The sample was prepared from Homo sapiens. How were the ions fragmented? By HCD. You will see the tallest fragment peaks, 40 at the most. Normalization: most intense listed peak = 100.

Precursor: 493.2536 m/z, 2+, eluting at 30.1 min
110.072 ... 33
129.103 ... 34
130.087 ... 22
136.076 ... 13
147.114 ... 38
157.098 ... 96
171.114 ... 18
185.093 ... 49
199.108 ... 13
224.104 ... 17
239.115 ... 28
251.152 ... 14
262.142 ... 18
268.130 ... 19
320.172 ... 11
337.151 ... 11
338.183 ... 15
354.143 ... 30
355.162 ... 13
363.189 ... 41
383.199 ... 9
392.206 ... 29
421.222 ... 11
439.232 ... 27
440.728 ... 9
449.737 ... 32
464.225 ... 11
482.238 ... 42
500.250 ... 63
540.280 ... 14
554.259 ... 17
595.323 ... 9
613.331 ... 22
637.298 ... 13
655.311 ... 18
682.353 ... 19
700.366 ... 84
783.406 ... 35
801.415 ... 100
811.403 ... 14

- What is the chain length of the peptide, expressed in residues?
  Length: 9 residues.

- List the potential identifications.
  SPTSIHTDK
Assignment confidence: 99%

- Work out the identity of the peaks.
  y1 (147.114), y2 (262.142), y3 (363.189), y4 (500.250), y5 (613.331), y6 (700.366), y7 (801.415), y8²⁺ (449.737), b2 (185.093), y1-H2O (129.103), y1-NH3 (130.087), y4-H2O (482.238), y5-H2O (595.323), y6-H2O (682.353), y7-H2O (783.406), y7-H2O²⁺ (392.206), y8-H2O²⁺ (440.728), b3-H2O (268.130), b4-H2O (355.162), a2 (157.098), int PT-CO (171.114), int PT (199.108), int HT (239.115), int IH (251.152), int SIH-H2O (320.172), int SIH (338.183), int HTD (354.143), int TSIH (439.232), immonium H (110.072)